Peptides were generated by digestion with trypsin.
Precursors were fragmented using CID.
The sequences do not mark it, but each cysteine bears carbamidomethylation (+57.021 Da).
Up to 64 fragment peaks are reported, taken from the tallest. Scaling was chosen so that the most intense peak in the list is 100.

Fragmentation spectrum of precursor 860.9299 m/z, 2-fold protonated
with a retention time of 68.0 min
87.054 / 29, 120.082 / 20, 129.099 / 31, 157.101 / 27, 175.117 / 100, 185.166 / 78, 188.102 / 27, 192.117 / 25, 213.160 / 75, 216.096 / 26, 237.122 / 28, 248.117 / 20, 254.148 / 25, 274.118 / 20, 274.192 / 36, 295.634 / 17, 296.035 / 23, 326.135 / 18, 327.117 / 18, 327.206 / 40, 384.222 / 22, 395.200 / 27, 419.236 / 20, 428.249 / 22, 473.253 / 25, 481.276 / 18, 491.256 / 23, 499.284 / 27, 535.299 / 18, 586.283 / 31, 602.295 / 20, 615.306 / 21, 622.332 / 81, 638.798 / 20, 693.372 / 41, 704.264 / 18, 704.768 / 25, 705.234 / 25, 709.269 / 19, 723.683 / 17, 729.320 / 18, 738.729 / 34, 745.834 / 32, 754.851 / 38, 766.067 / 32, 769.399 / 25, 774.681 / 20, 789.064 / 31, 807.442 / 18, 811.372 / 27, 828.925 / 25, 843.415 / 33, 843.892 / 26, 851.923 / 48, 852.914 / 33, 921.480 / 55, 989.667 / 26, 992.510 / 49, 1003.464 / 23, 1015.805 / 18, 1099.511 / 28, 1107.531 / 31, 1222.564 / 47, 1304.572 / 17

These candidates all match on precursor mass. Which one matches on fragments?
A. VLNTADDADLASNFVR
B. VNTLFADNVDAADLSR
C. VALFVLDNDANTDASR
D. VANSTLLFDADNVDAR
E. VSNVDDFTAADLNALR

Option: A; peptide: VLNTADDADLASNFVR. The number of matched b and y ions is 15 for A, 2 for B, 1 for C, 1 for D and 1 for E.

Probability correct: 99%
Explained peaks: y1 (175.12); y2 (274.19); y4 (535.30); y5 (622.33); y6 (693.37); y8 (921.48); y9 (992.51); y10 (1107.53); y11 (1222.56); y14^2 (754.85); b2 (213.16); b3 (327.21); b4 (428.25); b5 (499.28); b11 (1099.51); y12-NH3^2 (638.80); y14-H2O^2 (745.83); b5-H2O (481.28); a2 (185.17); parent-H2O^2 (851.92); internal-NT-CO (188.10); internal-NT (216.10); imm. N (87.05); imm. F (120.08)